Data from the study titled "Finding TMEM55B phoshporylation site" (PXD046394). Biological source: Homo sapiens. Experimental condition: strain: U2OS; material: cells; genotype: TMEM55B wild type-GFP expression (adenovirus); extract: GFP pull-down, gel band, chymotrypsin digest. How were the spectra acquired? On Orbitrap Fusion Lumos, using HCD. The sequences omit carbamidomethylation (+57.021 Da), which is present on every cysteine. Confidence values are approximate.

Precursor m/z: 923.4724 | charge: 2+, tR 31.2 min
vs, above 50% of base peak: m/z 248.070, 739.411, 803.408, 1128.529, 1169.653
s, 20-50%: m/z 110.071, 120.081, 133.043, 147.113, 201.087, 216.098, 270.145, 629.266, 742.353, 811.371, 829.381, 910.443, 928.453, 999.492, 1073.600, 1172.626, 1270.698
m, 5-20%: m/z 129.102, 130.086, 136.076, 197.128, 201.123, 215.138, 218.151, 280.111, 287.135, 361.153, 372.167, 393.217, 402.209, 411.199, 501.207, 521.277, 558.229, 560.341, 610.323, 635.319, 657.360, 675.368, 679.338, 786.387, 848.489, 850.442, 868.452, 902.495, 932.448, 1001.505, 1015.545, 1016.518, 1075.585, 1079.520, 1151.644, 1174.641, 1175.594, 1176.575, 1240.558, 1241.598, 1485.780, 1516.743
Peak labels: 147.113 -> y1, 560.341 -> y6, 675.368 -> y7, 902.495 -> y9, 1169.653 -> y12, 1270.698 -> y13, 1485.780 -> y15, 248.070 -> b2, 361.153 -> b3, 129.102 -> y1-H2O, 130.086 -> y1-NH3, 657.360 -> y7-H2O, 1151.644 -> y12-H2O, 558.229 -> b5-H2O, 610.323 -> int PGINLD, 133.043 -> imm(C(cam))
Peptide call: SCISQTPGINLDLGSGVK, probability 0.90
Mods: only the fixed ones
Chemical formula: C77H132N22O28S
Matched intensity: 27%
Cleavages seen: 8 of 17
Source protein: X antigen family member 1 (XAGE1A, Q9HD64)
Residues: 42-59
Organism: Homo sapiens
Residues whose order the peaks leave open: S1-C2, S4-Q5, P7-I9, N10-L11, L13-V17
Further peaks fit a co-eluting peptide: AYHEQLSVAEITNACFEPANQM[Oxidation]VK (3+, m/z 922.76): 372.167 -> b3, 393.217 -> y3, 501.207 -> b4, 521.277 -> y4, 629.266 -> b5, 635.319 -> y5, 742.353 -> b6, 803.408 -> y7, 829.381 -> b7, 928.453 -> b8, 932.448 -> y8, 999.492 -> b9, 1079.520 -> y9, 1128.529 -> b10